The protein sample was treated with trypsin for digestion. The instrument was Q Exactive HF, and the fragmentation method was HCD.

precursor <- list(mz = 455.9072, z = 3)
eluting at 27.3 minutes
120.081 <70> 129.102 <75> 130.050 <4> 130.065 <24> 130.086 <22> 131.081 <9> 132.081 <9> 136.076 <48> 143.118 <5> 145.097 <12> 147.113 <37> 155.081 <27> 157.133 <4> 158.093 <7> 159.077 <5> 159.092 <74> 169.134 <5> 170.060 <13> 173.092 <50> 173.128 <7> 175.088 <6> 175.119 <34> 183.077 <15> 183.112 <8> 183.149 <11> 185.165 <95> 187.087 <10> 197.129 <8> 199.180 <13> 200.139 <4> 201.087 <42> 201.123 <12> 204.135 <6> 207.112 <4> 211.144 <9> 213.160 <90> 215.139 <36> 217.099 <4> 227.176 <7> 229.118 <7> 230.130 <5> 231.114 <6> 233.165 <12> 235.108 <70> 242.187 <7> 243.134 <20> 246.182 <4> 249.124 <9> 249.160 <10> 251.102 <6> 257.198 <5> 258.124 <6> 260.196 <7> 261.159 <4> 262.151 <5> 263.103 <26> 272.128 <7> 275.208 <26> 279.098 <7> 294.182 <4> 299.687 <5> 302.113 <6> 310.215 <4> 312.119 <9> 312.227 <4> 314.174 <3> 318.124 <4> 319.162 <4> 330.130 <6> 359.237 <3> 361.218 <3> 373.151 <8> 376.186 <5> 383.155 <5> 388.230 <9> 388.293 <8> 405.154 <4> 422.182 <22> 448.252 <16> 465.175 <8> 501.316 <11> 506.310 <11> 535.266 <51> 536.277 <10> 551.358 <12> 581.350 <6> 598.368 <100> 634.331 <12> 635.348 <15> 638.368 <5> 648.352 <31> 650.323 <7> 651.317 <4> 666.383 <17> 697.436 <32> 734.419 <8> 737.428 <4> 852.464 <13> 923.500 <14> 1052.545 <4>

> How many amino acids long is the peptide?
The peptide is 11 residues long.

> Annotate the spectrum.
147.113 = y1+ +K; 275.208 = y2+ +K; 388.293 = y3+ +I; 551.358 = y4+ +Y; 666.383 = y5+ +D; 852.464 = y6+ +W; 923.500 = y7+ +A; 1052.545 = y8+ +E; 243.134 = b2+ +IE; 314.174 = b3+ +A; 129.102 = y1-H2O+; 130.086 = y1-NH3+; 257.198 = y2-H2O+; 215.139 = a2+; 136.076 = immonium Y; 159.092 = immonium W

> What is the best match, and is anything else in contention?
IEAEAWDYIKK (prob. 99%)
Likely co-fragmented peptide: VIVPLVNR/2 at m/z 455.30, with 175.119 = y1+; 213.160 = b2+; 312.227 = b3+; 388.230 = y3+; 501.316 = y4+; 598.368 = y5+; 697.436 = y6+